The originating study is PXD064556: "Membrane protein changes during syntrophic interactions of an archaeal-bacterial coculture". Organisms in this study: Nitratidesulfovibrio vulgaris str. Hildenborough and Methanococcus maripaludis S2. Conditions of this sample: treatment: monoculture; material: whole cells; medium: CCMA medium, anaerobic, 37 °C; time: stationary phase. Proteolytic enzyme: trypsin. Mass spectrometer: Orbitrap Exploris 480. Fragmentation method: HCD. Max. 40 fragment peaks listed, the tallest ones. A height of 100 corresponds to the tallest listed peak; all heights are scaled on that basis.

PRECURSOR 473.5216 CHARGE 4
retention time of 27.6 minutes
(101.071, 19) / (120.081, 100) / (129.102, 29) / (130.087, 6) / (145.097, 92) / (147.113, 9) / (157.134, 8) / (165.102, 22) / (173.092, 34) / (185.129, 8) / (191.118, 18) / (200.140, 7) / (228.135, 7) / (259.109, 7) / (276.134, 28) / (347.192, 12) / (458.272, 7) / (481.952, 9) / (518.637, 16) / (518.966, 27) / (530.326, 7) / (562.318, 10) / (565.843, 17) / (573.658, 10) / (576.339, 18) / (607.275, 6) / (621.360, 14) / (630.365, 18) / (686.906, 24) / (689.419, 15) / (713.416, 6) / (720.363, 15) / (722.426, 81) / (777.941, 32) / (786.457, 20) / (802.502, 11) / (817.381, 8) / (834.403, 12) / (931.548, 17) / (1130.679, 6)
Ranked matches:
1. TAFQALEAKELLTKAEK (secure)
PTMs: none | Calculated mass: 1890.0462 Da | Explained intensity: 82% | Cleavages seen: 13 of 16 | Source protein: Small ribosomal subunit protein eS19 (rps19e, Q6M0W2) | Precursor neutral mass: 1890.057 Da
Labelled peaks: 101.071 is imm Q, 120.081 is imm F, 129.102 is y1-18, 130.087 is y1-17, 145.097 is a2, 147.113 is y1, 157.134 is AL-28 internal, 173.092 is b2, 185.129 is AL internal, 200.140 is AK internal, 276.134 is FQ internal, 347.192 is y3, 458.272 is y12^3, 481.952 is y13^3, 530.326 is y9^2, 565.843 is y10^2, 573.658 is y15^3, 576.339 is y5, 621.360 is y11-18^2, 630.365 is y11^2, 686.906 is y12^2, 689.419 is y6, 713.416 is y13-18^2, 722.426 is y13^2, 777.941 is y14-17^2, 786.457 is y14^2, 802.502 is y7, 931.548 is y8, 1130.679 is y10